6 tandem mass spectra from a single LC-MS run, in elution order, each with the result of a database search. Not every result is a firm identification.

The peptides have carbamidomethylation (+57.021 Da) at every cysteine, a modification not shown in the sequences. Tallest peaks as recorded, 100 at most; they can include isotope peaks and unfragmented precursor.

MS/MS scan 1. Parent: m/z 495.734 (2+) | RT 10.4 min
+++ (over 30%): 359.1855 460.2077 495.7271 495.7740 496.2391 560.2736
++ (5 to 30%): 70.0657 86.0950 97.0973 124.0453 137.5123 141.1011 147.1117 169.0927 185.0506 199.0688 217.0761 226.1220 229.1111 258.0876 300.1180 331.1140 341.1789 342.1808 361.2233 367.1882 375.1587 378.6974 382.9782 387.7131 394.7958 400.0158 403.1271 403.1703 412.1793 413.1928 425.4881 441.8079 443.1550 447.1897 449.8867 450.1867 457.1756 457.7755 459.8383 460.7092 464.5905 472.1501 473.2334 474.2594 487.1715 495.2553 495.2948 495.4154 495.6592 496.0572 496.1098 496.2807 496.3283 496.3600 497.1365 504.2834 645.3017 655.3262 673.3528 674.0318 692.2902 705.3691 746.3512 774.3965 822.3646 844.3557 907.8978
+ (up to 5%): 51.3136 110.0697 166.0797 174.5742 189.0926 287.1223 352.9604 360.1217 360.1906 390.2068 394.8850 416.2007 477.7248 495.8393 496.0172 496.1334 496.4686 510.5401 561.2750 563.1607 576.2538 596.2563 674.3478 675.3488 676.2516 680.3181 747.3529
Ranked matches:
1. ESTLSNPDK (fair)
Matched peaks:
70.0657	immonium P
86.0950	immonium L/I
147.1117	y1
199.0688	b2-H2O
300.1180	b3-H2O
341.1789	y3-H2O
359.1855	y3
360.1906	y3 isotope
378.6974	y7-H2O++
473.2334	y4
560.2736	y5
561.2750	y5 isotope
655.3262	y6-H2O
673.3528	y6
774.3965	y7
844.3557	b8

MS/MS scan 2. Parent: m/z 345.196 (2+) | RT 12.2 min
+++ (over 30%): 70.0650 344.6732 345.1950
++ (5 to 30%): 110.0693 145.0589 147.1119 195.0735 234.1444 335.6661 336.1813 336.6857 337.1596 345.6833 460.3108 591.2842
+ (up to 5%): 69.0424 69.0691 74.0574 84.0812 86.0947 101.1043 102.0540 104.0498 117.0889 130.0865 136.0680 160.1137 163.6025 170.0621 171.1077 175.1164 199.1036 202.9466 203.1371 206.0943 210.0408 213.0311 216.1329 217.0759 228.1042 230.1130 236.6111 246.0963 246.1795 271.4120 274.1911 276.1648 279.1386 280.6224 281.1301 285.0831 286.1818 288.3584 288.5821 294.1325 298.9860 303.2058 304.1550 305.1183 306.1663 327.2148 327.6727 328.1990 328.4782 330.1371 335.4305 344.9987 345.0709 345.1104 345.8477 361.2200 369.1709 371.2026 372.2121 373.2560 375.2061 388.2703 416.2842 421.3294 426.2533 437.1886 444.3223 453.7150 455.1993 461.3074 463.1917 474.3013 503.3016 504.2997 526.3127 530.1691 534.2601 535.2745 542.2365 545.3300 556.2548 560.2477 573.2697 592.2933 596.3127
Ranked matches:
1. GSEIGVK (fair)
Matched peaks:
84.0812	immonium K-NH3
86.0947	immonium L/I
102.0540	immonium E
130.0865	y1-NH3
145.0589	b2
147.1119	y1
246.1795	y2
286.1818	y3-NH3
303.2058	y3
336.1813	precursor-H2O++
345.1950	precursor++
369.1709	b4-H2O
416.2842	y4
545.3300	y5

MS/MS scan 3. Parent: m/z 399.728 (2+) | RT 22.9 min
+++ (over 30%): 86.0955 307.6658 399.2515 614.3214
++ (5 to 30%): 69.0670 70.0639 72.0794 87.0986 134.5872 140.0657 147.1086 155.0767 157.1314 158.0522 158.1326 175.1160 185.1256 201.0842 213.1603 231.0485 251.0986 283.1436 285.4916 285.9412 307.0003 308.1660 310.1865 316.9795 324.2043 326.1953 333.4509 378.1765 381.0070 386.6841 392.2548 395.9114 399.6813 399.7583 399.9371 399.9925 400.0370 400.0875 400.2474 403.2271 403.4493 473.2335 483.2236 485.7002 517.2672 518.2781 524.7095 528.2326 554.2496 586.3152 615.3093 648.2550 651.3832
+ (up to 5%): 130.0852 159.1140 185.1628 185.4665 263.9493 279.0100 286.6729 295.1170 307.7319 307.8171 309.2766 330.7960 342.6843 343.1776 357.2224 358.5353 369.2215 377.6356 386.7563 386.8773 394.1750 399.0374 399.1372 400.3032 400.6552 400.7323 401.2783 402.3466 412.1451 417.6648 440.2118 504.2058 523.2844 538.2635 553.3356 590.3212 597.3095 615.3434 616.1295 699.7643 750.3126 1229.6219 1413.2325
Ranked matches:
1. IAPNLDR (speculative)
Matched peaks:
70.0639	immonium P
86.0955	immonium L/I
157.1314	a2
175.1160	y1
185.1256	b2
307.6658	y5++
308.1660	y5++ isotope
343.1776	y6++
403.2271	y3
440.2118	internal PNLD
517.2672	y4
597.3095	y5-NH3
614.3214	y5

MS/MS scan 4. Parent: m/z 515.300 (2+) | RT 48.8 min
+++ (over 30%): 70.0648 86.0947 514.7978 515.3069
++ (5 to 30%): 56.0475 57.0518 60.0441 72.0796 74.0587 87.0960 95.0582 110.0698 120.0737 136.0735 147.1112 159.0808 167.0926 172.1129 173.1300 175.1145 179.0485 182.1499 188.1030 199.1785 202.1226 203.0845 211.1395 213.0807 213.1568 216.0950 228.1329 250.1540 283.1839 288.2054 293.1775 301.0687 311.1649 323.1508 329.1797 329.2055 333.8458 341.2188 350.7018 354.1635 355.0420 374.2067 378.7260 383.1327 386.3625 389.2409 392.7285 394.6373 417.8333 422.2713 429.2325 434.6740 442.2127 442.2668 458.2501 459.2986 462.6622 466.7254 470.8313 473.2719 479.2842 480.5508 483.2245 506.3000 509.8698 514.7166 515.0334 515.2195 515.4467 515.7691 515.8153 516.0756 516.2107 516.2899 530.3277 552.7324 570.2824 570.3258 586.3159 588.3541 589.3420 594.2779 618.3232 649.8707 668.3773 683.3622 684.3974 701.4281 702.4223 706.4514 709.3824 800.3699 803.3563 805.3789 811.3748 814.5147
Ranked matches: unknown

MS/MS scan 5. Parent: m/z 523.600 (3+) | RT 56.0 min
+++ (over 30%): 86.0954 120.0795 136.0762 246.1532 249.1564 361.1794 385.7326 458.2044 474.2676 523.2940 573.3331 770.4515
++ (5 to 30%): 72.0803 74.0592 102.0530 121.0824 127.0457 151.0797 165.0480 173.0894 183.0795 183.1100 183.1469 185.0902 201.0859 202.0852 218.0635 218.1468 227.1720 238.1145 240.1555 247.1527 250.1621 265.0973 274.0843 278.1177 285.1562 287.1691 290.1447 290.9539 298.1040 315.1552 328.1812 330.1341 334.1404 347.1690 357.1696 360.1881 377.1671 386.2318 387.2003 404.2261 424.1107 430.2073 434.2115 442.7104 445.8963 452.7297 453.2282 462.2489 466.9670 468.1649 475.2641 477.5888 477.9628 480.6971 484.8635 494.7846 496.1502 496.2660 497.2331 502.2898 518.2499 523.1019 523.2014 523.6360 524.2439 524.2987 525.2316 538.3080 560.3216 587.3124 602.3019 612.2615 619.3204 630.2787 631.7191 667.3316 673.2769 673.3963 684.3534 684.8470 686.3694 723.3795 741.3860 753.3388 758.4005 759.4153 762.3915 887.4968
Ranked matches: no peptide assigned

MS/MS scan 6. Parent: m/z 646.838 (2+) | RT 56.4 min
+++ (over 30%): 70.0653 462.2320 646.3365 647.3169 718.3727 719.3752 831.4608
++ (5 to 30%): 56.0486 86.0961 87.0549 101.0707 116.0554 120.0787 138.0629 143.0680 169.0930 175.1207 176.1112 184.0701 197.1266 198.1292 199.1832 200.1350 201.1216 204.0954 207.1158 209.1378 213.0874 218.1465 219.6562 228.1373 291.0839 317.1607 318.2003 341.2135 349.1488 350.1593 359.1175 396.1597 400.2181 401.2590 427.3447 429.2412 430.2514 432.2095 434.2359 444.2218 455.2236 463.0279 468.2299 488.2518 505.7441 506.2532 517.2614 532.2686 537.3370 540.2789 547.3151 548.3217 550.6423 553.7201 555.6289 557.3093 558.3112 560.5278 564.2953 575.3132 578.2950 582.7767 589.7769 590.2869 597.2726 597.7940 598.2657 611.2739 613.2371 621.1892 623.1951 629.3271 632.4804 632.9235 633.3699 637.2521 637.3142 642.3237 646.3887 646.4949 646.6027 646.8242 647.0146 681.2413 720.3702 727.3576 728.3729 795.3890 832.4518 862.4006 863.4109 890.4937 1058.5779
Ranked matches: no reliable match

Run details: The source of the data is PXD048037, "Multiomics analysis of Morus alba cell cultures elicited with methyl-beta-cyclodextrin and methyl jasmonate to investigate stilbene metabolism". Source species: Morus alba. Sample conditions: material: suspension culture cells; extract: total protein, phenol extraction, tryptic digest. Proteolysis was carried out with trypsin. Note that the data were acquired on 6550 iFunnel Q-TOF LC/MS with CID fragmentation.